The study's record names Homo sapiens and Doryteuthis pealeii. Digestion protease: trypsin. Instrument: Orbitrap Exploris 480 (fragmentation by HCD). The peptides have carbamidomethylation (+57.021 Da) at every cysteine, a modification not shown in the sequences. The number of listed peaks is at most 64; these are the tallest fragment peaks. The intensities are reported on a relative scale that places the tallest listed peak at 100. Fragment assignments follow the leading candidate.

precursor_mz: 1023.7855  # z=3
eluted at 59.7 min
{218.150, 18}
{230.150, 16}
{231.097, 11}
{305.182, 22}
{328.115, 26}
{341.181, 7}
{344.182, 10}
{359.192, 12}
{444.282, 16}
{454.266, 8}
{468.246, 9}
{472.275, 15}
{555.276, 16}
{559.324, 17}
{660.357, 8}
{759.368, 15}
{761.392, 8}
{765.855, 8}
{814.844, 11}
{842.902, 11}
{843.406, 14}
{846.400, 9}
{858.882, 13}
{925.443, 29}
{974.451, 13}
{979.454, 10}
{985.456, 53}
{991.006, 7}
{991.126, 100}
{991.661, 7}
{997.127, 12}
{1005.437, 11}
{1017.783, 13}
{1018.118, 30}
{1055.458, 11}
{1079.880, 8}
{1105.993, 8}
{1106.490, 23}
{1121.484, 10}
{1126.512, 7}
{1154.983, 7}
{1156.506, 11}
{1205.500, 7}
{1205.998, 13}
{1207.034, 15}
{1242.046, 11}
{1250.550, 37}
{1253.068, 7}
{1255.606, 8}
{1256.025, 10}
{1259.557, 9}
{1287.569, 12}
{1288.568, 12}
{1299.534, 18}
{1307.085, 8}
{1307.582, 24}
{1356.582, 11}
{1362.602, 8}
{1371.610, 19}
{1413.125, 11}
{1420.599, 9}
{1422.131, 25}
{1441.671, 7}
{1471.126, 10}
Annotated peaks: 218.150 is y(2); 305.182 is y(3); 468.246 is y(4); 555.276 is y(5); 759.368 is y(7); 846.400 is y(8); 1121.484 is y(11); 814.844 is y(15)^2+; 1154.983 is y(21)^2+; 1205.500 is y(22)^2+; 1256.025 is y(23)^2+; 1299.534 is y(24)^2+; 1420.599 is y(26)^2+; 1471.126 is y(27)^2+; 230.150 is b(2); 359.192 is b(3); 472.275 is b(4); 660.357 is b(6); 1255.606 is b(11); 1441.671 is b(13); 842.902 is b(15)^2+; 1287.569 is y(13)-98; 765.855 is y(15)-98^2+; 858.882 is y(17)-98^2+; 1055.458 is y(20)-98^2+; 1105.993 is y(21)-98^2+; 1156.506 is y(22)-98^2+; 1207.034 is y(23)-98^2+; 1250.550 is y(24)-98^2+; 1307.085 is y(25)-98^2+; 1371.610 is y(26)-98^2+; 1422.131 is y(27)-98^2+; 341.181 is b(3)-18; 454.266 is b(4)-18; 1413.125 is b(27)-98^2+; 444.282 is a(4); 991.126 is prec-98^3+; 1017.783 is prec-18^3+; 1018.118 is prec-17^3+; 231.097 is int TE; 344.182 is int TEI; 843.406 is b(15)^2+ 13C; 1205.998 is y(22)^2+ 13C; 1288.568 is y(13)-98 13C; 1307.582 is y(25)-98^2+ 13C
Peptide matches:
1. KTEISTTTTYEGESRPS[Phospho]SGMSGFSYSAK (prob. 0.75)
2. KTEISTTTTYEGESRPSS[Phospho]GMSGFSYSAK (prob. 0.20)
3. KTEISTTTTYEGES[Phospho]RPSSGMSGFSYSAK (prob. 0.05)